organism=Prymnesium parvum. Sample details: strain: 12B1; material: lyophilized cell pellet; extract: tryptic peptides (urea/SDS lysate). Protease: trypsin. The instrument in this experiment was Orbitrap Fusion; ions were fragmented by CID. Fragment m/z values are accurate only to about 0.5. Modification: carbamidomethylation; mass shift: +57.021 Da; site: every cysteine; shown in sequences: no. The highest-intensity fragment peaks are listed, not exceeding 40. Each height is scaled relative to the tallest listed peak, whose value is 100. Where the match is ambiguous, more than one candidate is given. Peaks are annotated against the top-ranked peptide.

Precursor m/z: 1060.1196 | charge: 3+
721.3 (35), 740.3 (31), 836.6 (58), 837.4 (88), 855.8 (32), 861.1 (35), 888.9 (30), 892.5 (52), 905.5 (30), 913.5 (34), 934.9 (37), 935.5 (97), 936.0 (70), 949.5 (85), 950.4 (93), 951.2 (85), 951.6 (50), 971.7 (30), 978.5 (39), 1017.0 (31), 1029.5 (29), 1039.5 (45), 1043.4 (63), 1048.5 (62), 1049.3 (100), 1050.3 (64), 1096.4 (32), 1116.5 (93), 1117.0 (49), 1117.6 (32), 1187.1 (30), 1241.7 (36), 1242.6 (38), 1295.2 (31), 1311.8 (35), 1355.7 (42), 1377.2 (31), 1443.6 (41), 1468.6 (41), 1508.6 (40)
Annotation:
  721.3 y6
  836.6 y7 +D
  1096.4 y9 +FL
  1355.7 y12 +DGS
  1048.5 b11
  949.5 y8 or b10
Proposed peptide: AGACSTCAGIVTSGTVDQSDGSFLDEDQMAK
Assignment confidence: 90%
Molecular formula: C127H204N36O53S3
Mass error: -5.2 ppm
Matched intensity: 16%
Bonds covered: 5 of 30
Protein: Ferredoxin (AB1Y20_021597, A0AB34JKM0)
Location: 132-162
Organism: Prymnesium parvum
Observed mass: 3177.337 Da